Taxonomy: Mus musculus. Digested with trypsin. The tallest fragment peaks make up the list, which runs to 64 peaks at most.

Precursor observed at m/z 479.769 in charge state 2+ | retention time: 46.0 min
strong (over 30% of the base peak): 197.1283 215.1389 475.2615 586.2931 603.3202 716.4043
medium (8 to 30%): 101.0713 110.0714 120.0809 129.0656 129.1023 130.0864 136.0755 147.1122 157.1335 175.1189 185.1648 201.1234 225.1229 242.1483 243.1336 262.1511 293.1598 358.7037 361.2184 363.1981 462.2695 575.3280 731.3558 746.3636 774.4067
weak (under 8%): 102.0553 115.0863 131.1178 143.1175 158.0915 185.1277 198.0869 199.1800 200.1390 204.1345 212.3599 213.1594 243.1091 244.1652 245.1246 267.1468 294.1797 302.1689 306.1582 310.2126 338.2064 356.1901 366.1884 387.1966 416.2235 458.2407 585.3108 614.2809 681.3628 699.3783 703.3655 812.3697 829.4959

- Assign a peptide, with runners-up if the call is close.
  EIIQNVSR (0.99)

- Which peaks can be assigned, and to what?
  - y5, 603.3202
- y6, 716.4043
- a2, 215.1389
- y4, 475.2615
- y5-NH3, 586.2931
- b2, 243.1336
- y1, 175.1189
- y2, 262.1511
- y3, 361.2184
- y5-H2O 2+, 293.1598
- int IQ, 242.1483
- immonium Q, 101.0713
- b2-H2O, 225.1229
- y6 2+, 358.7037
- y2-NH3, 245.1246
- y5-H2O, 585.3108
- a1, 102.0553
- y1-NH3, 158.0915
- b3-H2O, 338.2064
- int QN, 243.1091
- y6-NH3, 699.3783
- y7, 829.4959
- int IQN, 356.1901

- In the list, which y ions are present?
  y1, y2, y3, y4, y5, y6 and y7.

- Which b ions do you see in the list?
  b2.

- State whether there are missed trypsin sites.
  Missed sites: 0.

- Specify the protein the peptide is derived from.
  Immunity-related GTPase family M protein 2 (Irgm2, A0A140LIF8), residues 55 to 62; the same sequence is also encoded elsewhere (other genes: 1).